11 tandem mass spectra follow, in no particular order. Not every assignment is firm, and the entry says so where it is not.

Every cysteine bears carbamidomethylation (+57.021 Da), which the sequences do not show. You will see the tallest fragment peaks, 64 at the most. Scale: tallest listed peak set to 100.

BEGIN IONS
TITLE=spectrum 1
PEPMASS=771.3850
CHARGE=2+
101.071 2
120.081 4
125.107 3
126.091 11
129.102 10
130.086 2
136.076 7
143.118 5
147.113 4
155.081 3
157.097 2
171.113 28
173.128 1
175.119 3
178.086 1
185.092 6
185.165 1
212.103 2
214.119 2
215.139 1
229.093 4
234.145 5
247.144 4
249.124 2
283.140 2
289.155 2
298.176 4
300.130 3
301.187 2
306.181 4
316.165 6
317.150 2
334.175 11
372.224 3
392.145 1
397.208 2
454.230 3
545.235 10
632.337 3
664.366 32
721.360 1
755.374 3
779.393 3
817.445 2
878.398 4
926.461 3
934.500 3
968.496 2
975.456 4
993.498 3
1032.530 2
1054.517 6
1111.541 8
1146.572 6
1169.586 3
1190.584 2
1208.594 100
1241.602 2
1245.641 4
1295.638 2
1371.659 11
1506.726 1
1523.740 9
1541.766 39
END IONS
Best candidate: (ac)-KYPGGAFDPLGYSK, 90%
Explained intensity: 75% | Bonds covered: 12 of 13 | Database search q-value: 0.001
Matched peaks: immonium F = 120.081, y1-H2O = 129.102, y1-NH3 = 130.086, immonium Y = 136.076, a1 = 143.118, y1 = 147.113, internal-PG = 155.081, b1 = 171.113, internal-PGG = 212.103, y2 = 234.145, internal-PGGA = 283.140, a2 = 306.181, b2-H2O = 316.165, b2-NH3 = 317.150, b2 = 334.175, y3 = 397.208, y4 = 454.230, internal-PGGAFD = 545.235, y6 = 664.366, y7 = 779.393, b8 = 878.398, y8 = 926.461, b9 = 975.456, y10 = 1054.517, y11 = 1111.541, y12-H2O = 1190.584, y12 = 1208.594, y13 = 1371.659, p = 1541.766

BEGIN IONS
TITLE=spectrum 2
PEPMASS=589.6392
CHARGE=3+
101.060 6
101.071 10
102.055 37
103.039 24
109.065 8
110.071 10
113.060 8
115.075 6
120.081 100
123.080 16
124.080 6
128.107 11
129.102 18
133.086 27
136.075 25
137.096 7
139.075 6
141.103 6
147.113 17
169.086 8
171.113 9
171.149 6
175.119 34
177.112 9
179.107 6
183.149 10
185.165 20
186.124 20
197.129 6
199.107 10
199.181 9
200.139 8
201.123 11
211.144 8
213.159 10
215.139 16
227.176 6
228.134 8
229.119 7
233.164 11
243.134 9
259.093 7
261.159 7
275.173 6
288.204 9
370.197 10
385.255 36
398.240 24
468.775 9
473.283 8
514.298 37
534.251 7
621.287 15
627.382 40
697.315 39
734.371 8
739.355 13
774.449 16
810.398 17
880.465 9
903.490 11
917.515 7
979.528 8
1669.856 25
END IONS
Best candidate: QTYEVIEEFIEPLR at M+1, 99%
Explained intensity: 39% | Bonds covered: 9 of 13 | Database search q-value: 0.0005
Matched peaks: a1 = 101.071, immonium E = 102.055, immonium F = 120.081, immonium Y = 136.075, y1 = 175.119, y2 = 288.204, y3 = 385.255, y4 = 514.298, b5 = 621.287, y5 = 627.382, b6 = 734.371, y6 = 774.449, y7 = 903.490

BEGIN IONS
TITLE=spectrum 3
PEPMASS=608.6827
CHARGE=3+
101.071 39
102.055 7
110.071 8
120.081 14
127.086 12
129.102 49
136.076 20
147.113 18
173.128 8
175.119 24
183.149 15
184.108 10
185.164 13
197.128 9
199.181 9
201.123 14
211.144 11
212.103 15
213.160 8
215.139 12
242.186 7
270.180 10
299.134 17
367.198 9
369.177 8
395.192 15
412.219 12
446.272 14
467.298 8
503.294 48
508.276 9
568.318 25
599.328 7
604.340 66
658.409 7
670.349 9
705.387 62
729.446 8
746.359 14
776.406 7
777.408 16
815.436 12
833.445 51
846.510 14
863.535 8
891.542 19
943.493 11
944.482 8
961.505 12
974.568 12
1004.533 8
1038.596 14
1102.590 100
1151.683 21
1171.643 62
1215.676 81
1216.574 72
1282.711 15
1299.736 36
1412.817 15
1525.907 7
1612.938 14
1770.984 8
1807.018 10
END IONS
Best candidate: (+26)-QGSLIKPIQQTTGASIR, 70%
Matched peaks: immonium Q = 101.071, a1 = 127.086, internal-SL-CO = 173.128, y1 = 175.119, internal-PI-CO = 183.149, a2 = 184.108, internal-SL = 201.123, internal-PI = 211.144, b2 = 212.103, internal-IK = 242.186, b3 = 299.134, b4-NH3 = 395.192, b4 = 412.219, y4 = 446.272, internal-KPIQ = 467.298, y5 = 503.294, b5-NH3 = 508.276, y6 = 604.340, y7 = 705.387, y8-H2O = 815.436, y8 = 833.445, b8-NH3 = 846.510, b8 = 863.535, y9-H2O = 943.493, y9-NH3 = 944.482, y9 = 961.505, b9-NH3 = 974.568, y11 = 1171.643, y12-NH3 = 1282.711, y12 = 1299.736, y13 = 1412.817, y14 = 1525.907, y15 = 1612.938

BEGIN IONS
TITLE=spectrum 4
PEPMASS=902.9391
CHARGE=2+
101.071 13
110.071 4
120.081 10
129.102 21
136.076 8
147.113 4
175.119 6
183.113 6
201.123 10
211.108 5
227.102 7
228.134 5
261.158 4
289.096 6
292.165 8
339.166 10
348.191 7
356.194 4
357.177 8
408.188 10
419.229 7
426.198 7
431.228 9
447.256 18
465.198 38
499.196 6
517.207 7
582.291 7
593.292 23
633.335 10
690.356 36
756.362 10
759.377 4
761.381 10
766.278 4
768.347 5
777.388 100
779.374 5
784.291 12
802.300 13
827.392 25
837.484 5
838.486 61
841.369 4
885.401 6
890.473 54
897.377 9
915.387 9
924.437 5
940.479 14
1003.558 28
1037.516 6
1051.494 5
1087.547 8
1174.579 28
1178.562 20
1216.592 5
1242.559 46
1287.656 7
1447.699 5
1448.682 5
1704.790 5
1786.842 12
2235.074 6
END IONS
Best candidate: unidentified

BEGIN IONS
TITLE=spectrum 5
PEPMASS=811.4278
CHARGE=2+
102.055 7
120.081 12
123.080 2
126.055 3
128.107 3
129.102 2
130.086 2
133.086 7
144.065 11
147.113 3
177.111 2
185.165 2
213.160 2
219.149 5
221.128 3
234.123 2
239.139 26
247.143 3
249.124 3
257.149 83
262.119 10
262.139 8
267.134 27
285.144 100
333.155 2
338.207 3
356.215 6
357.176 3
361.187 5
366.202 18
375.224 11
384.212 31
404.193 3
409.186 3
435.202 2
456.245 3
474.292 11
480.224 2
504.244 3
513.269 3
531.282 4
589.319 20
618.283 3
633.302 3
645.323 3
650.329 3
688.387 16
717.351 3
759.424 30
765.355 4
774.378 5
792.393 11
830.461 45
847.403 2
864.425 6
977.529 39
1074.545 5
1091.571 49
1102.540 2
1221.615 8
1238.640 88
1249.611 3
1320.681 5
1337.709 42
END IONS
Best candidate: (ac)-EIVFNFAAVDVLDK, 60%
Matched peaks: immonium E = 102.055, immonium F = 120.081, y1-H2O = 129.102, y1-NH3 = 130.086, a1 = 144.065, y1 = 147.113, internal-IV-CO = 185.165, internal-IV = 213.160, internal-VF-CO = 219.149, internal-FN-CO = 234.123, internal-VF = 247.143, a2 = 257.149, internal-FN = 262.119, y2 = 262.139, b2-H2O = 267.134, b2 = 285.144, internal-NFA = 333.155, a3 = 356.215, internal-AAVD = 357.176, internal-VFN = 361.187, b3-H2O = 366.202, y3 = 375.224, b3 = 384.212, internal-NFAA = 404.193, internal-FNF = 409.186, y4 = 474.292, internal-FNFA = 480.224, b4-H2O = 513.269, b4 = 531.282, y5 = 589.319, b5 = 645.323, y6 = 688.387, y7 = 759.424, b6-H2O = 774.378, b6 = 792.393, y8 = 830.461, y9 = 977.529, y10-NH3 = 1074.545, y10 = 1091.571, y11-NH3 = 1221.615, y11 = 1238.640, y12-NH3 = 1320.681, y12 = 1337.709

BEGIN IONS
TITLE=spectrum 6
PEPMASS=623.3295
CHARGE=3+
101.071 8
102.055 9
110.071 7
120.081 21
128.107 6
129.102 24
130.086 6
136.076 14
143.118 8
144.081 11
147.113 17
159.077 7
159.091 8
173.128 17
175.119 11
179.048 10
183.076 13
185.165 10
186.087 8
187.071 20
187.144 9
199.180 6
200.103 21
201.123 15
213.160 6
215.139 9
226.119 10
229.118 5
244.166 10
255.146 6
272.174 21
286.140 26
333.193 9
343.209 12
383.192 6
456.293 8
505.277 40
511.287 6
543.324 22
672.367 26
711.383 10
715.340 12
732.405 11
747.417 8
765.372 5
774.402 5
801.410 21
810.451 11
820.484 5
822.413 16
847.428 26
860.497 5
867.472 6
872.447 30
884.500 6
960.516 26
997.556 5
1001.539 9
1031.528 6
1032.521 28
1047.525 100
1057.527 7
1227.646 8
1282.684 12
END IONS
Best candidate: WIKPDAVGQAEESLAPR at M+1, 99%
Explained intensity: 28% | Bonds covered: 11 of 16 | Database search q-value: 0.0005
Matched peaks: immonium Q = 101.071, immonium E = 102.055, immonium W = 159.091, y1 = 175.119, y2-NH3 = 255.146, y2 = 272.174, internal-DAV = 286.140, y3 = 343.209, internal-PDAV = 383.192, y4 = 456.293, y5 = 543.324, y6 = 672.367, b6 = 711.383, y7 = 801.410, b7 = 810.451, b8 = 867.472, y8 = 872.447, y10 = 1057.527

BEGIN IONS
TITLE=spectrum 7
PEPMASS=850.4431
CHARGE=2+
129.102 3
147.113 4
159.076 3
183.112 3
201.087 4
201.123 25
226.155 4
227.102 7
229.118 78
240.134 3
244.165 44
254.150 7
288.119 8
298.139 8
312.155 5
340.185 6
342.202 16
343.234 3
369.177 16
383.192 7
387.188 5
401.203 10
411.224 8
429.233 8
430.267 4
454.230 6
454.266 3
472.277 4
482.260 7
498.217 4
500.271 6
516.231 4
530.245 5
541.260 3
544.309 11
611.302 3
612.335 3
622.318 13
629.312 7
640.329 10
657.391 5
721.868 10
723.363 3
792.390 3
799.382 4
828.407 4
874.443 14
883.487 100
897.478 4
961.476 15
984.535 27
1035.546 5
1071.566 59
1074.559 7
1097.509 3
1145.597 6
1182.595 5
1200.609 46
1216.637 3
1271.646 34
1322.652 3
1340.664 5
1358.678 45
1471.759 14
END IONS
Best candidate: unknown

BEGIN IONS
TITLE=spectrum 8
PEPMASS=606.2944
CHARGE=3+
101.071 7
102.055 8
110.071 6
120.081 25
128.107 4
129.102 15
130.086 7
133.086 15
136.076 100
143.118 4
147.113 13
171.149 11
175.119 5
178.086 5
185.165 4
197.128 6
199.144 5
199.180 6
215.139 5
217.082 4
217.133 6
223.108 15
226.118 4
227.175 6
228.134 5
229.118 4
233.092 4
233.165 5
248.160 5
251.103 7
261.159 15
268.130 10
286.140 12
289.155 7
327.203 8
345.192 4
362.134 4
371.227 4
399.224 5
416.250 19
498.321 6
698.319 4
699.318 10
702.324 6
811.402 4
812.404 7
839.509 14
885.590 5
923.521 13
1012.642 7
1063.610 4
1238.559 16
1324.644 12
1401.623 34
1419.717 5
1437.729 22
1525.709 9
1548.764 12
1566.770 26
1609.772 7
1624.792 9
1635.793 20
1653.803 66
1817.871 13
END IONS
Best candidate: YSEITFPILSPDPATK + a calcium ion in place of two protons (+37.947 Da) (site open), 40%
Matched peaks: immonium E = 102.055, immonium F = 120.081, y1-H2O = 129.102, y1-NH3 = 130.086, immonium Y = 136.076, y1 = 147.113, internal-IT-H2O = 197.128, internal-IL-CO = 199.180, internal-IT = 215.139, internal-SE = 217.082, a2 = 223.108, internal-IL = 227.175, b2-H2O = 233.092, y2 = 248.160, b2 = 251.103, b3-H2O = 362.134, y4-NH3 = 399.224, y4 = 416.250, y12 = 1324.644, b12 = 1401.623, y13-H2O = 1419.717, y13 = 1437.729, y14-H2O = 1548.764, y14 = 1566.770, y15-H2O = 1635.793, y15 = 1653.803

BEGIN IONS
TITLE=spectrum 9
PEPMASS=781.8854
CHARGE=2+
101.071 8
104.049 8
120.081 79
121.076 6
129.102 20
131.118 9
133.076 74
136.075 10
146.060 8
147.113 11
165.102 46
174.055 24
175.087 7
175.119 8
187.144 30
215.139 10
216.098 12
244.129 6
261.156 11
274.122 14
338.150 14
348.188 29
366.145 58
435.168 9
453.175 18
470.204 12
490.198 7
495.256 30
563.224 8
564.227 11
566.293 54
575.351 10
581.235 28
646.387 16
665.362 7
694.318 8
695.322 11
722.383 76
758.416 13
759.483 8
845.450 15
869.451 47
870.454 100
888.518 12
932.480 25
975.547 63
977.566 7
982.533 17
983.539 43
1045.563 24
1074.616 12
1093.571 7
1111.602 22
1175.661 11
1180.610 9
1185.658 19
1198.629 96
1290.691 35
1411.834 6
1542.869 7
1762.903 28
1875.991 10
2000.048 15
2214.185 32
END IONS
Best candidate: FW(diox)SQIFGVAFSNK, 90%
Explained intensity: 37% | Bonds covered: 11 of 12 | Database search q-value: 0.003
Matched peaks: immonium Q = 101.071, immonium F = 120.081, y1-H2O = 129.102, y1 = 147.113, y2-NH3 = 244.129, y2 = 261.156, a2 = 338.150, y3 = 348.188, b2 = 366.145, b3-H2O = 435.168, b3 = 453.175, y4 = 495.256, b4-H2O = 563.224, y5 = 566.293, b4 = 581.235, y6 = 665.362, b5 = 694.318, y7 = 722.383, y8 = 869.451, y9 = 982.533, y10-NH3 = 1093.571

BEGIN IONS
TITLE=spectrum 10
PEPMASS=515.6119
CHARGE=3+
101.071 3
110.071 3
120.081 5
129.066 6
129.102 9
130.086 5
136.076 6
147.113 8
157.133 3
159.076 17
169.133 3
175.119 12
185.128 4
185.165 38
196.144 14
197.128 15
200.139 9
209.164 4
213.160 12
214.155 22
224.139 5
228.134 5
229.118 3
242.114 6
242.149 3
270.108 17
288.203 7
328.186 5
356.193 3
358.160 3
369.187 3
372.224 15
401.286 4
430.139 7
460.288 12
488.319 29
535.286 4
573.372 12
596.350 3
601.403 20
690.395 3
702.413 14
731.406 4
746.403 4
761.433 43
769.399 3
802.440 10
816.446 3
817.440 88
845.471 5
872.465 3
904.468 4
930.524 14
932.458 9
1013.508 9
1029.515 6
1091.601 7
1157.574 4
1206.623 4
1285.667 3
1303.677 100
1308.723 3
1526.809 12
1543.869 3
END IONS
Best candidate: QIPDRPLW(kyn)YPGAK, 70%
Matched peaks: a1 = 101.071, y1-H2O = 129.102, y1-NH3 = 130.086, immonium Y = 136.076, y1 = 147.113, y2-H2O = 200.139, a2 = 214.155, b2-H2O = 224.139, b2 = 242.149, internal-PDR = 369.187, y4 = 372.224, y5 = 535.286, internal-PDRPLW(kyn) = 769.399, y9 = 1091.601, y10 = 1206.623, y11-H2O = 1285.667, y11 = 1303.677

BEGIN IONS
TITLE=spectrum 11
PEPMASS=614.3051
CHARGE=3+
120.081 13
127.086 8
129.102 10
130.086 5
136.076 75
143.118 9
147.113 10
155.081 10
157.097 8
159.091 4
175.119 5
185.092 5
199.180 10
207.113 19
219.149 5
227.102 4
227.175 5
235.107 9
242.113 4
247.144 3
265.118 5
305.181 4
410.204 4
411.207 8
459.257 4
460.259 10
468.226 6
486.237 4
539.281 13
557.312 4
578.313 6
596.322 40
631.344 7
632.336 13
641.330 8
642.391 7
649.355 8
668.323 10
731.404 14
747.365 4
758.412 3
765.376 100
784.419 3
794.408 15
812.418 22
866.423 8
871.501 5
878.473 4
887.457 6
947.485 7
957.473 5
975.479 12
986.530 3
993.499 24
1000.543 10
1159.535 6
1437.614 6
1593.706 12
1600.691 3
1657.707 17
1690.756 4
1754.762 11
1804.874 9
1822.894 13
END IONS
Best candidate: E(me)YKLTYYTPEYQTK, 65%; else EYK(me)LTYYTPEYQTK, 20%
Same sequence; the site is what is uncertain.
Matched peaks (first sequence): y1-H2O = 129.102, y1-NH3 = 130.086, immonium Y = 136.076, y1 = 147.113, internal-PE = 227.102, internal-TY = 265.118, y4 = 539.281, b5-H2O = 631.344, b5 = 649.355, y5 = 668.323, y6-H2O = 747.365, y6 = 765.376, a6 = 784.419, b6-H2O = 794.408, b6 = 812.418, y7 = 866.423, a7 = 947.485, b7-H2O = 957.473, b7 = 975.479

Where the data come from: Sampled organism(s): Nicotiana benthamiana. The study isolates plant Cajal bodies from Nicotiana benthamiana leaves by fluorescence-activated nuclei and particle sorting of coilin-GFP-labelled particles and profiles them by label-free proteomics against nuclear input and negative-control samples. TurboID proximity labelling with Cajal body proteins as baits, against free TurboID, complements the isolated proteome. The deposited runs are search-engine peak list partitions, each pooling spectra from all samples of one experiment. The protein sample was treated with trypsin for digestion. Fragment peaks have been charge-reduced to 1+ wherever their charge could be determined.